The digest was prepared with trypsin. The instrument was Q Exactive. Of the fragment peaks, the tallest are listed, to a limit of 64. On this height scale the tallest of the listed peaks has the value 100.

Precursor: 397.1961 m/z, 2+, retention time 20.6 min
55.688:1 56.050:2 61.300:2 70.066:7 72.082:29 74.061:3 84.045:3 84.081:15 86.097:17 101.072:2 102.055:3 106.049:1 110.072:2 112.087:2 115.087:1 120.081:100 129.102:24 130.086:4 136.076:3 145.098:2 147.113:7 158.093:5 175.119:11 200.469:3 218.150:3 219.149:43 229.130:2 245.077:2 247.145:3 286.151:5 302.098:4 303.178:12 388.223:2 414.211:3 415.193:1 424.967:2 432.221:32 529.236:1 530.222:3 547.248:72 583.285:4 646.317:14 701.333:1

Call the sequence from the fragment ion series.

With a charge of 2+, the precursor at m/z 397.1961 amounts to 792.378 Da as a neutral molecule.

y series, C-terminal end first, starting from the mass of water plus a proton (19.018):
y1 175.119: +156.101 = R
y ion 303.178: +128.059 = a gap consistent with Q, or A + G
y ion 432.221: +129.043 = E
y ion 547.248: +115.027 = D
y ion 646.317: +99.069 = V
MH+ - last y ion: 147.07 = F

Sequence with mass gaps: FVDE[128.059 Da]R.

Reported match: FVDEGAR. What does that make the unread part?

GA accounts for the 128.059 gap (calc. 128.059).
The peptide's calculated mass is 792.377 Da.

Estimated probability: 99%
Assigned peaks: 175.119: y1, 303.178: y3, 432.221: y4, 547.248: y5, 646.317: y6, 247.145: b2, 158.093: y1-NH3, 286.151: y3-NH3, 414.211: y4-H2O, 415.193: y4-NH3, 529.236: y5-H2O, 530.222: b5-H2O, 219.149: a2, 245.077: internal DE, 302.098: internal DEG, 72.082: V immonium, 84.045: E-H2O immonium, 102.055: E immonium, 112.087: R-NH3 immonium, 120.081: F immonium